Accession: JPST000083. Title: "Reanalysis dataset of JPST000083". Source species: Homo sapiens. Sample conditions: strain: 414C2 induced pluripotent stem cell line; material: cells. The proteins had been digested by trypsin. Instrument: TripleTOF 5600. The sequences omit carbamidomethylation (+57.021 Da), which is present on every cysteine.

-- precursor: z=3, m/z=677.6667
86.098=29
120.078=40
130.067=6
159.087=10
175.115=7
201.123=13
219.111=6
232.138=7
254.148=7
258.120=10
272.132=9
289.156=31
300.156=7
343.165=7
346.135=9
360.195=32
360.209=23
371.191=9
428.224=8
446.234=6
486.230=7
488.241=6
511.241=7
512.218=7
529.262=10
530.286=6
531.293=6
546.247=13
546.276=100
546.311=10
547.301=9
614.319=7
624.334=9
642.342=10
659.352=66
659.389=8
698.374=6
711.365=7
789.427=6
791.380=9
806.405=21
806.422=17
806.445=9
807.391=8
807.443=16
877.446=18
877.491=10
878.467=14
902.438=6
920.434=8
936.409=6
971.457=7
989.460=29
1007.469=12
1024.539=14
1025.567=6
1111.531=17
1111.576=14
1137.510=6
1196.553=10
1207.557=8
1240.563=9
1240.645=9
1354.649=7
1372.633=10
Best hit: LSASSLTMESFAFLWAGGR 99%
Elemental formula: C92H139N23O27S
Theoretical neutral mass: 2029.9931 Da
Bond coverage: 12 of 18
Observed mass: 2029.978 Da
Stretches of unproven order: L1-S2, A3-M8
Matched peaks:
175.115 → y1
232.138 → y2
289.156 → y3
360.195 → y4
546.276 → y5
659.352 → y6
806.422 → y7
877.446 → y8
1024.539 → y9
1111.576 → y10
201.123 → b2
791.380 → b8
920.434 → b9
1007.469 → b10
1372.633 → b13
272.132 → y3-NH3
343.165 → y4-NH3
529.262 → y5-NH3
254.148 → b3-H2O
642.342 → b7-H2O
902.438 → b9-H2O
989.460 → b10-H2O
1207.557 → b12-H2O
1354.649 → b13-H2O
219.111 → internal FA
258.120 → internal WA
428.224 → internal LWAG
86.098 → imm. L/I
120.078 → imm. F